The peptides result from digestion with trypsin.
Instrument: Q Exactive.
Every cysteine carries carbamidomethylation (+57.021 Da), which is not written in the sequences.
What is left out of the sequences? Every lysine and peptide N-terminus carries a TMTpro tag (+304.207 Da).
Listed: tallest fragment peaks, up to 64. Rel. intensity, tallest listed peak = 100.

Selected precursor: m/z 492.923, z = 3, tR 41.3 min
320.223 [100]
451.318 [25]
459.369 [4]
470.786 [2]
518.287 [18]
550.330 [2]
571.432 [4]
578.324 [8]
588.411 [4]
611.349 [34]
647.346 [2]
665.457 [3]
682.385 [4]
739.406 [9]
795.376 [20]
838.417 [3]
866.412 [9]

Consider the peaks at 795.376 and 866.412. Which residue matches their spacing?
Observed 71.036, residue mass 71.037, matched to alanine (A).

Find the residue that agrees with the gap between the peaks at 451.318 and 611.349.
The spacing comes out at 160.031. That corresponds to cysteine (C) with carbamidomethylation, residue mass 160.031.

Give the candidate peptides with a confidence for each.
1. SWCGACK (secure)

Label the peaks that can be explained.
451.318: y1+ | 550.330: a2+ | 578.324: b2+ | 611.349: y2+ | 682.385: y3+ | 739.406: y4+ | 795.376: b4+ | 838.417: a5+ | 866.412: b5+

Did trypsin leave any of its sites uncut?
It has none.

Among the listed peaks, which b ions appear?
b2, b4 and b5.